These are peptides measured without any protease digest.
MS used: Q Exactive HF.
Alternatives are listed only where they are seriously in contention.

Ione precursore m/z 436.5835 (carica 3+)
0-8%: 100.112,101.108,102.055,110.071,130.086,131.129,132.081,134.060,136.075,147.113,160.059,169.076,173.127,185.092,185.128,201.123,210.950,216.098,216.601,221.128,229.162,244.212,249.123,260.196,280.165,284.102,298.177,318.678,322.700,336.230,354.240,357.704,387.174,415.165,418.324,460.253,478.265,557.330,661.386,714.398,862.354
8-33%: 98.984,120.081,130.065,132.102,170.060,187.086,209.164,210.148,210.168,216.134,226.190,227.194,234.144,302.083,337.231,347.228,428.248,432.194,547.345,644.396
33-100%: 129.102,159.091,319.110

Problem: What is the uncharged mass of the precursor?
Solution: With 1.00728 as the proton mass, (m/z − 1.00728) × 3 = 1306.729 Da.

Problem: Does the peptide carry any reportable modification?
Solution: None to report.

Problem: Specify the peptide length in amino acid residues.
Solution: It contains 11 residues.

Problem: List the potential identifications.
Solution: KTFTWPSILSK
P(correct): 0.99
Other possibilities: none

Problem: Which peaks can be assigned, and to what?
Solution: {"y1": 147.113, "y2": 234.144, "y3": 347.228, "y5": 547.345, "y6": 644.396, "y6++": 322.700, "b4": 478.265, "y1-H2O": 129.102, "y1-NH3": 130.086, "y2-H2O": 216.134, "b4-H2O": 460.253, "a1": 101.108, "internal PSI-H2O": 280.165, "internal PSI": 298.177, "immonium F": 120.081, "immonium W": 159.091}